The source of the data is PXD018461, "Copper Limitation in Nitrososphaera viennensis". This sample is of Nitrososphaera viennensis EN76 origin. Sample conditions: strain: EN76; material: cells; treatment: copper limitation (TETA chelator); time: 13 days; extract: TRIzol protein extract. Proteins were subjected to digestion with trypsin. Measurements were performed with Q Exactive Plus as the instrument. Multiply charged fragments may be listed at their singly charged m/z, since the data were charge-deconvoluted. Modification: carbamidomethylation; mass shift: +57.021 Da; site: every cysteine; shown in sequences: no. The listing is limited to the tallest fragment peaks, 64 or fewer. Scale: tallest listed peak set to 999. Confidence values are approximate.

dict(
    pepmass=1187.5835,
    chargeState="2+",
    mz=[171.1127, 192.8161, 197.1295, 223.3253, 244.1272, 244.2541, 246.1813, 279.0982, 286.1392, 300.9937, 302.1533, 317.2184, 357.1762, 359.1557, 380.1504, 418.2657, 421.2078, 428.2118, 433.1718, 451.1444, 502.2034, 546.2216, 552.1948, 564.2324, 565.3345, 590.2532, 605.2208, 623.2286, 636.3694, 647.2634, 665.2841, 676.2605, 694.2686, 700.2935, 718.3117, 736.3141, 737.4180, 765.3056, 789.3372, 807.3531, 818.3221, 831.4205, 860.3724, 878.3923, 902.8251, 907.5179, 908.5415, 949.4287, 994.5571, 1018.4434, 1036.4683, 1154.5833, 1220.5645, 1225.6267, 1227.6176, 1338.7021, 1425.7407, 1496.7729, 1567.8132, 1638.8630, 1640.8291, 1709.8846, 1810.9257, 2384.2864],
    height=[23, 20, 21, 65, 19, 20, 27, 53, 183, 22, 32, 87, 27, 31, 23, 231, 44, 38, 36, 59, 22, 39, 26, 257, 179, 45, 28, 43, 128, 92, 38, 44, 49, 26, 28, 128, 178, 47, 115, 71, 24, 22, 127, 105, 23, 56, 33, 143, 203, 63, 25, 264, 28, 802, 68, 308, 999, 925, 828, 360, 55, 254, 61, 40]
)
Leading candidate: LGDYDTAAAASLACSGLTAFTAVK - 0.99
Modifications: only the fixed ones
Calculated monoisotopic mass: 2373.1522 Da
Intensity explained: 89%
Bond coverage: 19 of 23
From protein: NAD-dependent alcohol dehydrogenase (adh2, A0A060HK42)
Protein's organism: Nitrososphaera viennensis
Precursor neutral mass: 2373.152 Da
Residues the ladder does not order: L1-G2, Y4-D5, G16-L17, V23-K24
Peak assignments: 246.18 y2, 317.22 y3, 418.27 y4, 565.33 y5, 636.37 y6, 737.42 y7, 907.52 y9, 994.56 y10, 1154.58 y11, 1225.63 y12, 1338.70 y13, 1425.74 y14, 1496.77 y15, 1567.81 y16, 1638.86 y17, 1709.88 y18, 1810.93 y19, 171.11 b2, 286.14 b3, 564.23 b5, 665.28 b6, 736.31 b7, 807.35 b8, 878.39 b9, 949.43 b10, 1036.47 b11, 1220.56 b13, 546.22 b5-H2O, 647.26 b6-H2O, 718.31 b7-H2O, 789.34 b8-H2O, 860.37 b9-H2O, 1018.44 b11-H2O, 244.13 int. TAA, 279.10 int. DY, 359.16 int. DTAA, 421.21 int. TAFT, 451.14 int. GDYD